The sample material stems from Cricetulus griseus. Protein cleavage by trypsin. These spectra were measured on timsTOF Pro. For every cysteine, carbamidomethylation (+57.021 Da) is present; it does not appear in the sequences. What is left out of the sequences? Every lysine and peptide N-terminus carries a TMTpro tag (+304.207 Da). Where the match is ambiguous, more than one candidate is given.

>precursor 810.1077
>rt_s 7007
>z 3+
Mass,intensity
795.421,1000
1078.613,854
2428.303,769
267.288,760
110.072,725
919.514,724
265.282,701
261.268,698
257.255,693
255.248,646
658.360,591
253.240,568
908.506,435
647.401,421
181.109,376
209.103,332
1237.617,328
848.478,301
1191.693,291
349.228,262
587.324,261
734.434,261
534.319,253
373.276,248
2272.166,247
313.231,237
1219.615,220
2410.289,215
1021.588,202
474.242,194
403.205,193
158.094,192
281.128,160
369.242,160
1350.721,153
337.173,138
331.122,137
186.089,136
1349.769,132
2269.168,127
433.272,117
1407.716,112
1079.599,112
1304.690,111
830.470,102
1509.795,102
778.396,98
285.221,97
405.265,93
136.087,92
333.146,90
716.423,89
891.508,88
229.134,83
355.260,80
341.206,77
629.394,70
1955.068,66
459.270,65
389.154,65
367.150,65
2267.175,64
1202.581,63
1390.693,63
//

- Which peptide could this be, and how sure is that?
  QTISNACGTIGLIHAIANNR
Estimated confidence: high
Also possible: none close

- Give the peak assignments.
  795.421 y7; 1078.613 y10; 2428.303 parent; 110.072 immonium H; 919.514 b6; 658.360 y6; 908.506 y8; 647.401 b3; 181.109 internal-HA-28; 209.103 internal-HA; 1237.617 b9; 848.478 b5; 1191.693 y11; 587.324 y5; 734.434 b4; 534.319 b2; 1219.615 b9-18; 1021.588 y9; 474.242 y4; 403.205 y3; 158.094 y1-17; 186.089 internal-NA; 1349.769 y13; 433.272 b1; 1407.716 b11; 830.470 b5-18; 1509.795 y14; 778.396 y7-17; 716.423 b4-18; 629.394 b3-18; 1955.068 b16; 1390.693 b11-17

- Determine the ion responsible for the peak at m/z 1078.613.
  m/z 1078.613, ion y10, the last 10 residues (GLIHAIANNR), charge 1+.

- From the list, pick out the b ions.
  b1, b2, b3, b4, b5, b6, b9, b11 and b16.

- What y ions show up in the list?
  y3, y4, y5, y6, y7, y8, y9, y10, y11, y13 and y14.